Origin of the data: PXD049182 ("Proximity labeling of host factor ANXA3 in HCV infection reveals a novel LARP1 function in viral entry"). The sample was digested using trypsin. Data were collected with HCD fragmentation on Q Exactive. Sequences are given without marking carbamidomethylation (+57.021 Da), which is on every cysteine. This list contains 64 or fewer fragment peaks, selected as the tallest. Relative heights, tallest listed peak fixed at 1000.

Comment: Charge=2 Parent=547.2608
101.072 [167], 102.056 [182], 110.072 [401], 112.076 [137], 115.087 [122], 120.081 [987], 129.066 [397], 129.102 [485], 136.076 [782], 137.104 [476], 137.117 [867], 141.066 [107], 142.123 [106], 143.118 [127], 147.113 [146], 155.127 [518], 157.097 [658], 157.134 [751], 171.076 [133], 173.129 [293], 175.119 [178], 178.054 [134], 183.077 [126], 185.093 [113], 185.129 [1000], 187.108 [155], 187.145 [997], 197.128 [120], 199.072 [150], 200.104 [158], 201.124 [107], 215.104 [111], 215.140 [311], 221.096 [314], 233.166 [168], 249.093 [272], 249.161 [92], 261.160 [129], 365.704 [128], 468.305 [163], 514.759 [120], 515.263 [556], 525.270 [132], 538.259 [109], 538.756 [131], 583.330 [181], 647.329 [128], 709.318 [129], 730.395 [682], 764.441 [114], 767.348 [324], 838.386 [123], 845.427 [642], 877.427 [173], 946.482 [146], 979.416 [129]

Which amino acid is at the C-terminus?
Residue: lysine (K).

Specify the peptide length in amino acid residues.
The peptide has 8 residues.

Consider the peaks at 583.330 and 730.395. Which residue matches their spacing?
Gap: 147.065 | Match: phenylalanine (F) | Residue mass: 147.068

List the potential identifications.
M(ox)TDFDR(+10)FK(+8) [secure, 99%]

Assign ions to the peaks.
Imm-F	120.081
y1-H2O	137.117
y1	155.127
b2-CH4SO	185.093
a2	221.096
b2	249.093
y5^2+	365.704
y3	468.305
prec-CH4SO^2+	515.263
prec-H2O^2+	538.259
prec-H2O^2+ iso1	538.756
y4	583.330
y5	730.395
y6	845.427
y7	946.482

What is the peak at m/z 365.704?
The ion y5^2+ gives the peak at m/z 365.704; it corresponds to the last 5 residues (FDRFK), charge 2+.